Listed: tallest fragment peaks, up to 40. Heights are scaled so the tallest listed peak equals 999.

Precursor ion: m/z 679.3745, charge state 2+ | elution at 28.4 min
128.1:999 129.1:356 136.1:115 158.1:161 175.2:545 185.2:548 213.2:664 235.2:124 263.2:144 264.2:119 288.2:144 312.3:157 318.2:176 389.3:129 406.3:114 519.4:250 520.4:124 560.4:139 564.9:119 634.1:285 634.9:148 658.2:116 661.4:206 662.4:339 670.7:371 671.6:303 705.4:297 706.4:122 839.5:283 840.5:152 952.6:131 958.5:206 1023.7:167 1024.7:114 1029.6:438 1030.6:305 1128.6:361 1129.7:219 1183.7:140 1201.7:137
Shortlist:
#1 VLVANRGEIAC[+57.0215]R [almost certain]
Elemental formula: C56H100N20O17S; Calculated mass: 1356.7296 Da; Organism: Trypanosoma brucei; Neutral mass: 1356.734 Da; Order not fixed by the main ion series: V1-L2, A4-R6, G7-E8
Fragment ions:
213.2  b2
185.2  a2
175.2  y1
670.7  prec-H2O++
1128.6  y10-NH3
705.4  y6
839.5  b8
519.4  y4
1129.7  y10-NH3 isotope
958.5  y8-NH3
318.2  y2-NH3
1023.7  b10
158.1  y1-NH3
312.3  b3
840.5  b8 isotope
1183.7  b11
952.6  b9
389.3  y3-NH3
706.4  y6 isotope
1024.7  b10 isotope
406.3  y3

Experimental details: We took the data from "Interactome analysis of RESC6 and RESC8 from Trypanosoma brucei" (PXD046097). The material is from Trypanosoma brucei. Experimental condition: strain: procyclic form 29-13; material: mitochondrial extract; extract: streptavidin pulldown of biotinylated proteins; genotype: RESC8-TurboID, RESC14 RNAi. Proteins were digested with trypsin. Recorded with HCD fragmentation (instrument: Orbitrap Fusion Lumos). The fragment scans are low resolution (about ±0.5 m/z).